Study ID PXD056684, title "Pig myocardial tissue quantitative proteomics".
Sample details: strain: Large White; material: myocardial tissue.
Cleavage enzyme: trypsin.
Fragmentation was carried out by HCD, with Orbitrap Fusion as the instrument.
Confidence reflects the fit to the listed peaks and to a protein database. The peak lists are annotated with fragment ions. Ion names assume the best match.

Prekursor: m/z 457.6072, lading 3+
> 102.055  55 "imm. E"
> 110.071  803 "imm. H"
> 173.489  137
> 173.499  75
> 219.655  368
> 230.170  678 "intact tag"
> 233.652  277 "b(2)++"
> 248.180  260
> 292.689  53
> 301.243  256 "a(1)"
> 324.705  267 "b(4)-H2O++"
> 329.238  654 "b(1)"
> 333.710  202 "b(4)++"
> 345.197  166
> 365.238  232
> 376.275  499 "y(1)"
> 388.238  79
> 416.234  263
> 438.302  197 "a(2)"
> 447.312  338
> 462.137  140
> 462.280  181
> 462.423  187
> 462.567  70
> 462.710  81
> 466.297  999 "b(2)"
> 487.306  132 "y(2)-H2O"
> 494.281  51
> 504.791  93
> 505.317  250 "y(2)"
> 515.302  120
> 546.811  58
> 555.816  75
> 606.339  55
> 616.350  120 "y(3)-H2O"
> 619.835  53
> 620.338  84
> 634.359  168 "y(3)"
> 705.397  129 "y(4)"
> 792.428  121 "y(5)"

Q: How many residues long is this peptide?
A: It has 8 residues.

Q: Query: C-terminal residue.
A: K (lysine).

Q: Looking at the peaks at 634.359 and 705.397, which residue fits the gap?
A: Gap of 71.038 observed, consistent with residue mass 71.037 for alanine (A).

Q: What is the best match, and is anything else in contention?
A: (tmt)-VHLSAEEK(tmt)
Confidence: very high
Also possible: nothing close

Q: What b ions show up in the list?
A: b1, b2 and b4.

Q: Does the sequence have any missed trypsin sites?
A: Zero missed sites.

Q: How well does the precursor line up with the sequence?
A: Error in ppm: +1.9 (calculated m/z 457.6063).

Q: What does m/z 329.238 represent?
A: It is b(1) at m/z 329.238: the first residue (V), charge 1+.